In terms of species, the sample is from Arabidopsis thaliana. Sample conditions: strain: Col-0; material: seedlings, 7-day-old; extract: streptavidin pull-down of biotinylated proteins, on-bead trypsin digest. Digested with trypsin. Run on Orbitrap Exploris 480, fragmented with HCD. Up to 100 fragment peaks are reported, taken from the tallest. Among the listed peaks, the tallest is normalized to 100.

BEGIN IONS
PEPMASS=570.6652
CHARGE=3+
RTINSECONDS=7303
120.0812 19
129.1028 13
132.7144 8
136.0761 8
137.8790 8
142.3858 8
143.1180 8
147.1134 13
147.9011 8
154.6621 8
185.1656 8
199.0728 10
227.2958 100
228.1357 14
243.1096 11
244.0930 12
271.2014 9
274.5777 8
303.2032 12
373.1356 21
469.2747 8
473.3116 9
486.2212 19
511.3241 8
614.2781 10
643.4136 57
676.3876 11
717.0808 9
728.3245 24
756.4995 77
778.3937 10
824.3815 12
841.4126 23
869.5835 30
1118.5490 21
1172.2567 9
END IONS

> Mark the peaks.
* 129.1028 = y1-H2O+
* 147.1134 = y1+
* 228.1357 = NL internal
* 243.1096 = QN internal
* 244.0930 = b2+
* 303.2032 = y3+
* 373.1356 = b3+
* 469.2747 = IQNL internal
* 473.3116 = y5+
* 486.2212 = b4+
* 614.2781 = b5+
* 643.4136 = y7+
* 728.3245 = b6+
* 756.4995 = y8+
* 824.3815 = b7-NH3+
* 841.4126 = b7+
* 869.5835 = y9+

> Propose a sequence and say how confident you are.
- NEEIQNLILGLGLGVK [99%]

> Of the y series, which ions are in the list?
y1, y3, y5, y7, y8 and y9.

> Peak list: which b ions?
b2, b3, b4, b5, b6 and b7.

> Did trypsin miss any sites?
Missed cleavages: none.

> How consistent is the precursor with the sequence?
The theoretical value, m/z 570.6647, yields a relative error of +0.8 ppm.